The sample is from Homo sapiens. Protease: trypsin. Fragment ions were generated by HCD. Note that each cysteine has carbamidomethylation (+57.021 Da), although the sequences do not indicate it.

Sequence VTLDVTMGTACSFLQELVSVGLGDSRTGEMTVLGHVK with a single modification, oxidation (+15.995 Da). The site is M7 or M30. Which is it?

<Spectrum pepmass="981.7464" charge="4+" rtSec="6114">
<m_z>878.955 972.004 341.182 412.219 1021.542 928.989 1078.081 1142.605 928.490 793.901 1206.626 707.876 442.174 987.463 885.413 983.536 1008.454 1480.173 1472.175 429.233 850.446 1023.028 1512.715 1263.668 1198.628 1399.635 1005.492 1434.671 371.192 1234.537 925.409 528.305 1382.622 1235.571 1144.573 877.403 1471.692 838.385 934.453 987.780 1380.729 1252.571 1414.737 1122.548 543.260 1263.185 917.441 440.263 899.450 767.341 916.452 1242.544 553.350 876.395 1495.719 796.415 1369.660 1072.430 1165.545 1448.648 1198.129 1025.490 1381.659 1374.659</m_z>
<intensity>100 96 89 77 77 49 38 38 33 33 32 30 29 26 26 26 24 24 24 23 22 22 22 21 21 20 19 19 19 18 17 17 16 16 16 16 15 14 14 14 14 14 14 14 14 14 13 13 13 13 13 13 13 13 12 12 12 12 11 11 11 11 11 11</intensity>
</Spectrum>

The modification resides on M7; written in full, VTLDVTM(+15.99)GTACSFLQELVSVGLGDSRTGEMTVLGHVK. Agreement with y17++ at 878.955, y19++ at 972.004 and y20++ at 1021.542 is found for M7 but not for M30.

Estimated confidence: very strong, 99%
Identified fragments:
* 440.263 = y4
* 553.350 = y5
* 1414.737 = y13
* 707.876 = y13++
* 793.901 = y15++
* 850.446 = y16++
* 878.955 = y17++
* 928.490 = y18++
* 972.004 = y19++
* 1021.542 = y20++
* 1078.081 = y21++
* 1142.605 = y22++
* 1206.626 = y23++
* 1263.185 = y24++
* 429.233 = b4
* 528.305 = b5
* 934.453 = b9
* 1005.492 = b10
* 1165.545 = b11
* 1252.571 = b12
* 1399.635 = b13
* 1512.715 = b14
* 1198.129 = y23-NH3++
* 916.452 = b9-H2O
* 1234.537 = b12-H2O
* 371.192 = int(LQE)
* 928.989 = y18++ isotope
* 1198.628 = y23-NH3++ isotope